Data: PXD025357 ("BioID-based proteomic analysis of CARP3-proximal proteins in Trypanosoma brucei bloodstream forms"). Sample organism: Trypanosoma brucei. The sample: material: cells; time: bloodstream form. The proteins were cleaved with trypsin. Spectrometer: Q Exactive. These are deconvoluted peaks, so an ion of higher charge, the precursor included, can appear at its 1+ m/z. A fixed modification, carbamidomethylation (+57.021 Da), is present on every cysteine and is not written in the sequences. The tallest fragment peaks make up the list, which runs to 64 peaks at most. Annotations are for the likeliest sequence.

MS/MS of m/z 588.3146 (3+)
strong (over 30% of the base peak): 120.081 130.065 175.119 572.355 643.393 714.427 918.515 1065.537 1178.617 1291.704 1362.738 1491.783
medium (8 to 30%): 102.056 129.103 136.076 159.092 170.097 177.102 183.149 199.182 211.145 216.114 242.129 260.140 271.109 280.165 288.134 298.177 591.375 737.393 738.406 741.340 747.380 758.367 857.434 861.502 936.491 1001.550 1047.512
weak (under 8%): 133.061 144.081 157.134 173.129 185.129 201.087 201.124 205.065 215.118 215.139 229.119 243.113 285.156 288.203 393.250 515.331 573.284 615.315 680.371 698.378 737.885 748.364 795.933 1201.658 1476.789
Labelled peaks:
120.081  immonium F
159.092  immonium W
173.129  int(LS-CO)
175.119  y1
183.149  int(PL-CO)
201.124  int(LS)
205.065  int(M[+15.9949]G)
211.145  int(PL)
260.140  a2
280.165  int(PLS-H2O)
285.156  int(GNL)
288.134  b2
288.203  y2
298.177  int(PLS)
515.331  y4
572.355  y5
615.315  int(PLSLM[+15.9949]G)
643.393  y6
680.371  b6-H2O
714.427  y7
738.406  y14 2+
861.502  y8
918.515  y9
1001.550  y10-CH4SO
Proposed sequence: WTPLSLM[+15.9949]GFAAGNLLR, very strong
Formula: C81H127N21O21S
Precursor mass error: -0.9 ppm
Share of listed intensity explained: 50%
Cleavages seen: 9 of 15
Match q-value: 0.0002
Measured neutral mass: 1761.922 Da